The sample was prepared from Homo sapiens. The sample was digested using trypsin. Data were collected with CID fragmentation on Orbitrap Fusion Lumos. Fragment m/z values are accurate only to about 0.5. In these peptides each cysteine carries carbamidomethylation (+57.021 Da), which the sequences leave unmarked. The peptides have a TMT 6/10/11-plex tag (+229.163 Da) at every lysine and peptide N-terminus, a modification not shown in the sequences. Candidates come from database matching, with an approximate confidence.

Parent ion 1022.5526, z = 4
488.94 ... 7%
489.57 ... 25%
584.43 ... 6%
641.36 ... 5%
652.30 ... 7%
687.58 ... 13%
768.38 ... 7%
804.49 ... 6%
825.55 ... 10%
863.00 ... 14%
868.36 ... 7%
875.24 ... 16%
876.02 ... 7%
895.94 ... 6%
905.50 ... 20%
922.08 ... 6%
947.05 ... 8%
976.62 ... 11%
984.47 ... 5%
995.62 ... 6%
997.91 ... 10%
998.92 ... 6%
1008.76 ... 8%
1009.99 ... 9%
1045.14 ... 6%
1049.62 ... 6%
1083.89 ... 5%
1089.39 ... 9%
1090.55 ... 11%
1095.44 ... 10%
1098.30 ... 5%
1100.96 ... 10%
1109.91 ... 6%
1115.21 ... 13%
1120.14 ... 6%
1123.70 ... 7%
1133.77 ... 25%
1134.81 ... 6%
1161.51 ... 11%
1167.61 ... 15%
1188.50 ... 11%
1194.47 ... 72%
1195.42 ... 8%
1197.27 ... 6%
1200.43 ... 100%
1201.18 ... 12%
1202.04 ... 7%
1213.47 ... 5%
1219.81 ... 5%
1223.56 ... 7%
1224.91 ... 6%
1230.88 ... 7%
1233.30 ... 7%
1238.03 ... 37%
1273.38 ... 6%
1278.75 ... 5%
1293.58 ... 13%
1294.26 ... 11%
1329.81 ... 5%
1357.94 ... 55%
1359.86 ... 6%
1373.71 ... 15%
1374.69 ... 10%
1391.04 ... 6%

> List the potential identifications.
1. LHLGIPEAVFVEDVDSFMKQPGNETADTVLK	confident, 99%

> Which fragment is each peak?
mz,ion
488.94,y7 2+
489.57,y2
687.58,y11 2+
804.49,y5
825.55,b13 2+
863.00,b19 3+
875.24,b14 2+ or y6
905.50,b20 3+
976.62,y7
1009.99,y23 3+
1049.62,b17 2+
1095.44,b26 3+
1115.21,b18 2+
1133.77,b27 3+
1167.61,b28 3+
1194.47,b29-H2O 3+
1200.43,b29 3+
1238.03,b30 3+
1293.58,b19 2+
1357.94,b20 2+
1373.71,y11
1374.69,y11 M+1

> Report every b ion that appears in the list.
b13, b17, b18, b19, b20, b26, b27, b28, b29 and b30.